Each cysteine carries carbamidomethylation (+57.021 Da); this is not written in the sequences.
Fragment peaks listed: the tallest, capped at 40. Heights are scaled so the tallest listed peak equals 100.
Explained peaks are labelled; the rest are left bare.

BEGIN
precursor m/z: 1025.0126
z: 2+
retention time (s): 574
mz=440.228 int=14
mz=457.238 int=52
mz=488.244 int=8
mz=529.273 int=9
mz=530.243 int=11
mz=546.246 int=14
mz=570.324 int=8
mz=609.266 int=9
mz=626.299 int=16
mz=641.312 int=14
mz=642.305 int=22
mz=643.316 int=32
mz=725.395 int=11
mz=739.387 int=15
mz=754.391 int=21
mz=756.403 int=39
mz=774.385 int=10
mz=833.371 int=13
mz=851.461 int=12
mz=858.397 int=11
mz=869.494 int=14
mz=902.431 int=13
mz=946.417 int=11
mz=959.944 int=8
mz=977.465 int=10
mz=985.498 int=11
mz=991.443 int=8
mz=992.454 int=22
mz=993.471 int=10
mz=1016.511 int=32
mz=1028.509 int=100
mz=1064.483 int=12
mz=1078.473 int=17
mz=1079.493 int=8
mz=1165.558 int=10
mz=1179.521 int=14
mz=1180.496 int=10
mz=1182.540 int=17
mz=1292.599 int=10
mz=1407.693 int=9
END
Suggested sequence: none found

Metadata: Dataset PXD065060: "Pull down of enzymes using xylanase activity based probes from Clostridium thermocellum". The sample was taken from Acetivibrio thermocellus DSM 2360. Recorded for this sample: strain: DSM 2360; material: secretome; medium: MTC medium with cellobiose. Enzymatic digestion was performed using trypsin. Measurements were performed with timsTOF HT as the instrument.